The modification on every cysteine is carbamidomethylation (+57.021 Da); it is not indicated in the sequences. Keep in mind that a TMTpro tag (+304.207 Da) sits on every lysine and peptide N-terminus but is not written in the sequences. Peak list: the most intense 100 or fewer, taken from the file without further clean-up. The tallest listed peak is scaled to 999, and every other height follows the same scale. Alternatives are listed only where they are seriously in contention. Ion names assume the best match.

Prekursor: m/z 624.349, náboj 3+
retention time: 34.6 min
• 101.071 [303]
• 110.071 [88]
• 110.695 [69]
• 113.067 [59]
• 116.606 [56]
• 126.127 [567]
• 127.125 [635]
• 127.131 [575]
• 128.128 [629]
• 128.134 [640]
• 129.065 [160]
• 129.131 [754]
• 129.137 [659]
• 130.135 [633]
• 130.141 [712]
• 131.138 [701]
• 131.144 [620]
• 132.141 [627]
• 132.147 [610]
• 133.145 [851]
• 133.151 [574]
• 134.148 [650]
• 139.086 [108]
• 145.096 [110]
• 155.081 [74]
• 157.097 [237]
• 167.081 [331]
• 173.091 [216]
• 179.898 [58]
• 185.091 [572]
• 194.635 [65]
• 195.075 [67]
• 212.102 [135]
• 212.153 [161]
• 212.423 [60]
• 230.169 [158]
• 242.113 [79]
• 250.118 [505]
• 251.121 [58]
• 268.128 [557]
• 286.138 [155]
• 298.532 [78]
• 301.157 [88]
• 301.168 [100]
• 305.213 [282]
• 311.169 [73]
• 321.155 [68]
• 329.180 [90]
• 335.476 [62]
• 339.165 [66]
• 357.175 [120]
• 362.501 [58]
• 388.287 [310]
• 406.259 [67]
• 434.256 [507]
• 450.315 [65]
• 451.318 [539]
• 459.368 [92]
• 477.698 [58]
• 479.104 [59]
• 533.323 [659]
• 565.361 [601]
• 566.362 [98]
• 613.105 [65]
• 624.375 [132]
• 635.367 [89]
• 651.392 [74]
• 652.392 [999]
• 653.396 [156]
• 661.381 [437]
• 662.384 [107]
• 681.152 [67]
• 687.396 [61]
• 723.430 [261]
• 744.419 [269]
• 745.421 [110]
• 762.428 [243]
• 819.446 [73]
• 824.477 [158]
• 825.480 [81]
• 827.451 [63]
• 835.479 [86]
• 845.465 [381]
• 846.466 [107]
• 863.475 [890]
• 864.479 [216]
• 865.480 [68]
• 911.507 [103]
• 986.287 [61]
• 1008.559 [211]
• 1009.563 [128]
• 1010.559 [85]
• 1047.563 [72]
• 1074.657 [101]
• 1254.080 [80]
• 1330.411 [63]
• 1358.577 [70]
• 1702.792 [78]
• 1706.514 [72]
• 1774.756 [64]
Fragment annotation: 101.071 (Imm-Q), 126.127 (reporter), 127.125 (reporter), 127.131 (reporter), 128.128 (reporter), 128.134 (reporter), 129.131 (reporter), 129.137 (reporter), 130.135 (reporter), 130.141 (reporter), 131.138 (reporter), 131.144 (reporter), 132.141 (reporter), 132.147 (reporter), 133.145 (reporter), 133.151 (reporter), 134.148 (reporter), 145.096 (int. TA-CO), 155.081 (int. TA-H2O), 157.097 (int. PS-CO), 167.081 (int. PS-H2O), 173.091 (int. TA), 185.091 (int. PS), 268.128 (int. TPS-H2O), 286.138 (int. TPS), 305.213 (whole tag), 311.169 (int. VQT-H2O), 329.180 (int. VQT), 357.175 (int. PSTA), 406.259 (a1), 434.256 (b1), 451.318 (y1), 533.323 (b2), 565.361 (y2), 566.362 (y2 isotope), 635.367 (y3-NH3), 652.392 (y3), 653.396 (y3 isotope), 661.381 (b3), 662.384 (b3 isotope), 723.430 (y4), 744.419 (b4-H2O), 745.421 (b4-H2O isotope), 762.428 (b4), 824.477 (y5), 825.480 (y5 isotope), 835.479 (a5), 845.465 (b5-H2O), 846.466 (b5-H2O isotope), 863.475 (b5), 864.479 (b5 isotope), 865.480 (b5 2nd isotope), 911.507 (y6), 1008.559 (y7), 1009.563 (y7 isotope), 1010.559 (y7 2nd isotope), 1047.563 (b7)
Plausible peptides:
  EVQTTPSTASNK	99%
Theoretical neutral mass: 1870.0293 Da; Bond coverage: 11 of 11; Protein's organism: Homo sapiens; Observed mass: 1870.025 Da; Residues the ladder does not order: none

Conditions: Origin (species): Homo sapiens. Protein cleavage by trypsin. Note that the data were acquired on Q Exactive with HCD fragmentation.